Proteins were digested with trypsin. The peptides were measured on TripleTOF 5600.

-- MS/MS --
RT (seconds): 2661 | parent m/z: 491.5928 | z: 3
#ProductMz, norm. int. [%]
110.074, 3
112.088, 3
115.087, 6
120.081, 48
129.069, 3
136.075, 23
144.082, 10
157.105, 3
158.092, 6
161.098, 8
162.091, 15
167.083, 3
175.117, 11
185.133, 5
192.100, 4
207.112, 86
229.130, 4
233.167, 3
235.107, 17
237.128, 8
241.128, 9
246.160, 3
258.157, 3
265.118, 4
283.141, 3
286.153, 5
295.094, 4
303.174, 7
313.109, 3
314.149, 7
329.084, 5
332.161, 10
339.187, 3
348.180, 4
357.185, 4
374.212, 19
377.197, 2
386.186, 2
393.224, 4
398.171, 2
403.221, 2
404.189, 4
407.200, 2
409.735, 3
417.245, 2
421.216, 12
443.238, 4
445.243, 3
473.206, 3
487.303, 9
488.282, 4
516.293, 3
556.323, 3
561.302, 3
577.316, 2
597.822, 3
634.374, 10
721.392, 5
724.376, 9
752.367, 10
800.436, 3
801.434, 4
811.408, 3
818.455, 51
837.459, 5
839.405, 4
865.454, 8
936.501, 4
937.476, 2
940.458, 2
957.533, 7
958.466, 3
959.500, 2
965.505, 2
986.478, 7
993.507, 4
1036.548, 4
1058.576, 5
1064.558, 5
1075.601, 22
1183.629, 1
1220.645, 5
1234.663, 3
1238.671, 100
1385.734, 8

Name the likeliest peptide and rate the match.
SFYTRPSFLAGAR (very strong, 99%)

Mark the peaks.
1238.671 y11
207.112 a2
818.455 y8
120.081 immonium F
136.075 immonium Y
1075.601 y10
374.212 y4
235.107 b2
421.216 int YTR
175.117 y1
752.367 b6
332.161 int PSF
634.374 y6
724.376 a6
487.303 y5
1385.734 y12
303.174 y3
957.533 y9-17
314.149 int PSF-18
986.478 b8
158.092 y1-17
1220.645 y11-18
286.153 y3-17
721.392 y7
1058.576 y10-17
839.405 b7
229.130 y2-17
265.118 int YT
357.185 y4-17
801.434 y8-17
112.088 immonium R-17
258.157 int TR
409.735 y8^2
800.436 y8-18
811.408 a7
246.160 y2
445.243 int PSFL
398.171 b3

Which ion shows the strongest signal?
The ion at m/z 1238.671 is y11, corresponding to the last 11 residues (YTRPSFLAGAR), charge 1+.

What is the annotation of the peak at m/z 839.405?
The ion at m/z 839.405 is b7, corresponding to the first 7 residues (SFYTRPS), charge 1+.

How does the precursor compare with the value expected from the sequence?
Expected m/z 491.5930; deviation -0.4 ppm.

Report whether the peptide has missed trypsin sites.
No missed cleavages.